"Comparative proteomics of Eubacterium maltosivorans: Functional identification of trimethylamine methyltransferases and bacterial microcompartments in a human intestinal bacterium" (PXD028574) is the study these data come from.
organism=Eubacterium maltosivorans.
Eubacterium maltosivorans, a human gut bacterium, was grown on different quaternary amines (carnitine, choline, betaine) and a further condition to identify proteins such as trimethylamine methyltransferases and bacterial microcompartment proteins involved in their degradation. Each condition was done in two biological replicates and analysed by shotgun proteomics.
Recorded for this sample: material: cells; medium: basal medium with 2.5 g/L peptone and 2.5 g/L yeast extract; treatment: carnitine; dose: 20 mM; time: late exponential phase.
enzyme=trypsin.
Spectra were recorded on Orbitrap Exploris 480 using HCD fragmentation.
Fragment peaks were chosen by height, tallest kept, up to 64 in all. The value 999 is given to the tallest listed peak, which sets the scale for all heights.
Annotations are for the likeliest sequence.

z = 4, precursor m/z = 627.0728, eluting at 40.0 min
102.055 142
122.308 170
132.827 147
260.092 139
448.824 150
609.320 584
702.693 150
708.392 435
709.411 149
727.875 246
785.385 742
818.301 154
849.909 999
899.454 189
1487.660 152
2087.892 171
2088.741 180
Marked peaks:
102.055  E immonium
609.320  y5
708.392  y6
727.875  b12²⁺
785.385  b13²⁺
849.909  b14²⁺
899.454  b15²⁺
Best hit: DRDTMEQVRLPIDEVVGYIEK
Confidence in the match: 0.90
PTMs: none
Monoisotopic mass: 2504.2581 Da
Error: +1.6 ppm
Matched intensity: 68%
Bonds covered: 5 of 20
Species: Eubacterium maltosivorans
Residues the ladder does not order: D1-I12, G17-K21